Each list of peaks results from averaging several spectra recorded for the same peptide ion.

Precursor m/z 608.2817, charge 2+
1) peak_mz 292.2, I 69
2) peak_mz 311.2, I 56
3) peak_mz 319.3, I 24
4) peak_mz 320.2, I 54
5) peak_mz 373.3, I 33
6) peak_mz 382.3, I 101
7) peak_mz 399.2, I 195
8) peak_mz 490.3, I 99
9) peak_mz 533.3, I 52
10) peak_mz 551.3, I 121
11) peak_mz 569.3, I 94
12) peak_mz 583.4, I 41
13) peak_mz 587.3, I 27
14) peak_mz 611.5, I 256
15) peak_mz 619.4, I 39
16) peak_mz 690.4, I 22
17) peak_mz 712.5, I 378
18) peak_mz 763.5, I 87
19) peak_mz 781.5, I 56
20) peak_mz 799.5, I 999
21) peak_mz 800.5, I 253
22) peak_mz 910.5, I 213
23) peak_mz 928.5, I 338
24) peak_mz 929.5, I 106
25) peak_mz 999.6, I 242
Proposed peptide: ESAESTMVAYK (very high)
Residues whose order the peaks leave open: E1-S2, M7-K11
Matched peaks:
1) peak_mz 292.2, I 69, ann y2-H2O
2) peak_mz 311.2, I 56, ann unknown
3) peak_mz 319.3, I 24, ann unknown
4) peak_mz 320.2, I 54, ann unknown
5) peak_mz 373.3, I 33, ann unknown
6) peak_mz 382.3, I 101, ann unknown
7) peak_mz 399.2, I 195, ann b4-H2O
8) peak_mz 490.3, I 99, ann unknown
9) peak_mz 533.3, I 52, ann unknown
10) peak_mz 551.3, I 121, ann unknown
11) peak_mz 569.3, I 94, ann unknown
12) peak_mz 583.4, I 41, ann unknown
13) peak_mz 587.3, I 27, ann b6-H2O
14) peak_mz 611.5, I 256, ann y5
15) peak_mz 619.4, I 39, ann unknown
16) peak_mz 690.4, I 22, ann unknown
17) peak_mz 712.5, I 378, ann y6
18) peak_mz 763.5, I 87, ann unknown
19) peak_mz 781.5, I 56, ann y7-H2O
20) peak_mz 799.5, I 999, ann y7
21) peak_mz 800.5, I 253, ann y7 13C
22) peak_mz 910.5, I 213, ann y8-H2O
23) peak_mz 928.5, I 338, ann y8
24) peak_mz 929.5, I 106, ann y8 13C
25) peak_mz 999.6, I 242, ann y9

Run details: The sample was obtained from Zea mays. The method of fragmentation was HCD. Low-resolution MS/MS; allow 0.5 m/z on fragment masses.